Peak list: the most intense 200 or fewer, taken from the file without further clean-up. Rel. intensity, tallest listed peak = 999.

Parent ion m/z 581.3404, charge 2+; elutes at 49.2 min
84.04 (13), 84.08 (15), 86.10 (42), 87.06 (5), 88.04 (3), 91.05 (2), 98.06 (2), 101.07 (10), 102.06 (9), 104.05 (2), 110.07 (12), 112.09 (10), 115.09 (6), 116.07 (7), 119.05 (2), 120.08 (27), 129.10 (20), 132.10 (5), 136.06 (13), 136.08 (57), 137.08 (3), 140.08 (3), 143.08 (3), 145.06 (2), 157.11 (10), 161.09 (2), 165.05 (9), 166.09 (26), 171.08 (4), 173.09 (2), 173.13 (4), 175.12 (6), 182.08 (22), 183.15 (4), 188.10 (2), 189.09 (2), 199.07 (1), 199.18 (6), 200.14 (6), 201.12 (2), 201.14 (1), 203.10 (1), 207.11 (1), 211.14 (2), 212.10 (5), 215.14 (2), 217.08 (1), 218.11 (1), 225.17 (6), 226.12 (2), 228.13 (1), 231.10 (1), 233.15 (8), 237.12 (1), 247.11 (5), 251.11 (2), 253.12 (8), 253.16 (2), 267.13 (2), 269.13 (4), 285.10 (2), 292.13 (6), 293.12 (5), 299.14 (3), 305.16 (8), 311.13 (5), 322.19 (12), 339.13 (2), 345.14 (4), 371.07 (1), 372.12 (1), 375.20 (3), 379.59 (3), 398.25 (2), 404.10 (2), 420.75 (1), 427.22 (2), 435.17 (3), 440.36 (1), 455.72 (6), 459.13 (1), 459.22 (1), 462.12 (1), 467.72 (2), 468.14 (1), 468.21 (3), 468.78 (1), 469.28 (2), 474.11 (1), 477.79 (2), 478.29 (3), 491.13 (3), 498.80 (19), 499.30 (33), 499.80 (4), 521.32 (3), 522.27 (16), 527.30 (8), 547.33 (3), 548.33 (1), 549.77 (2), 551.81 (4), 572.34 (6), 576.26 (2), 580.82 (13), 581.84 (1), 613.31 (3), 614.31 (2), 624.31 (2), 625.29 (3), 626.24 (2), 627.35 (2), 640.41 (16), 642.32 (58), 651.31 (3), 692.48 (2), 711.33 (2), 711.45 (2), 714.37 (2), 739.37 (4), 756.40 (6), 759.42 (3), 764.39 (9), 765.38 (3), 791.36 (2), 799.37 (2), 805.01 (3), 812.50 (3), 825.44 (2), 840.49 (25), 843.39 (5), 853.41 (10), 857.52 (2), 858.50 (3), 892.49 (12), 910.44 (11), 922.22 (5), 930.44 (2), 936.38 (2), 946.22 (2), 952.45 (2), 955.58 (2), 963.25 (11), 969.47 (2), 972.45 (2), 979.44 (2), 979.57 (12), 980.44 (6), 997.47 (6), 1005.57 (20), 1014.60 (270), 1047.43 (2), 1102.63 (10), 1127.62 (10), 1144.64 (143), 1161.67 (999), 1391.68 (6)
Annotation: y1 166.09, y2 322.19, y4 522.27, y5 651.31, y6 764.39, y7 892.49, y8 1005.57, b5 640.41, b6 711.45, b7 840.49, b7^2 420.75, b8^2 498.80, y2-NH3 305.16, b2-NH3 253.16, b8-NH3 979.57, a7 812.50, precursor-H2O^2 572.34, precursor 1161.67, E-H2O immonium 84.04, K-NH3 immonium 84.08, L/I immonium 86.10, E immonium 102.06, R-NH3 immonium 112.09, F immonium 120.08
Leading candidate: RIKLEAERF
Confidence in the match: 90%
Modifications: none; Chemical formula: C52H88N16O14; Error: -0.3 ppm; Share of listed intensity explained: 55%; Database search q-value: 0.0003; From protein: Serine--tRNA ligase, cytoplasmic (SARS1, P49591); Organism: Homo sapiens; Residues the ladder does not order: none

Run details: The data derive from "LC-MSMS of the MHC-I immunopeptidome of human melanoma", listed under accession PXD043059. Sample species: Homo sapiens. Was there a digestion step? No, the peptides were measured without protease treatment. The data come from orbitrap.